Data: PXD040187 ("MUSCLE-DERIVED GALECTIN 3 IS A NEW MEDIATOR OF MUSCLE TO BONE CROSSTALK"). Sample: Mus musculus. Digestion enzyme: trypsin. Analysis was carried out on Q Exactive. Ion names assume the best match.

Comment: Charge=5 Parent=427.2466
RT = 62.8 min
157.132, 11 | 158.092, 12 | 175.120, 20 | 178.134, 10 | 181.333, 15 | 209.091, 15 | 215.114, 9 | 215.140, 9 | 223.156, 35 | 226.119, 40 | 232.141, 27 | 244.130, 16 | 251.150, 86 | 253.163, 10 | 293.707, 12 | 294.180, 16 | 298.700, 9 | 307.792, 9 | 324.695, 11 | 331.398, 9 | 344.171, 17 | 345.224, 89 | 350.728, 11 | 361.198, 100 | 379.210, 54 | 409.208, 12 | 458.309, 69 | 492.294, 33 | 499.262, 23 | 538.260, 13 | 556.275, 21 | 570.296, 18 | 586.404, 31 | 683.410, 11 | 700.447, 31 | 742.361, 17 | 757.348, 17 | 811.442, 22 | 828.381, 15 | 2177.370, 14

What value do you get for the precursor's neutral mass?
2131.197 Da, where the mass equals 5 times (m/z − 1.00728).

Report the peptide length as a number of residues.
Residues: 18.

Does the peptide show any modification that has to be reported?
No, none to report.

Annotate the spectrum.
y1-17 at 158.092 | y1 at 175.120 | y2-17 at 215.114 | a2 at 223.156 | y2 at 232.141 | b2 at 251.150 | y5^2+ at 293.707 | y3 at 345.224 | y6^2+ at 350.728 | b3-18 at 361.198 | b3 at 379.210 | y4 at 458.309 | b4 at 492.294 | IRND internal at 499.262 | y5 at 586.404 | y6 at 700.447

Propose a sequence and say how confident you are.
HLQLAIRNDEELNKLLGR (very strong, 99%)

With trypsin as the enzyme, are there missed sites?
The number of missed sites is 2: after R7 and K14.